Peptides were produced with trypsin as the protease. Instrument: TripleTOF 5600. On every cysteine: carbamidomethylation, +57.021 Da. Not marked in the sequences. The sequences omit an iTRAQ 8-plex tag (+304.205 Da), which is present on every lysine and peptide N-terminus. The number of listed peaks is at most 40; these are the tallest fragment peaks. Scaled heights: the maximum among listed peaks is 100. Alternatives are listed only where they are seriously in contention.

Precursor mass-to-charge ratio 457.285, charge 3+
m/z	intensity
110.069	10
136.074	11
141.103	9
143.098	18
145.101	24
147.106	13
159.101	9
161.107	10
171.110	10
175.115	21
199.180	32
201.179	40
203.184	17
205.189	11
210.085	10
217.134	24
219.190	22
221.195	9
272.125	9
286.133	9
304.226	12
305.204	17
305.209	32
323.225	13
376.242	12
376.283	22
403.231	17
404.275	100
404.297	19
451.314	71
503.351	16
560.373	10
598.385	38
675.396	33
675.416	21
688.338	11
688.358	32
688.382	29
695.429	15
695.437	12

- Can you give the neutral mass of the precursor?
  1368.833 Da, i.e. (m/z − 1.00728) × 3.

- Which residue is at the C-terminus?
  It is lysine (K).

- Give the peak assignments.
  {"451.314": "y1", "598.385": "y2", "695.437": "y3", "404.275": "b1", "503.351": "b2", "560.373": "b3", "675.396": "b4", "376.283": "a1", "272.125": "internal VGD"}

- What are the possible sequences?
    VVGDPFK 0.99

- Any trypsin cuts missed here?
  None present.

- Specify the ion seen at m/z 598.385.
  The signal at m/z 598.385 is annotated y2: the last 2 residues (FK), charge 1+.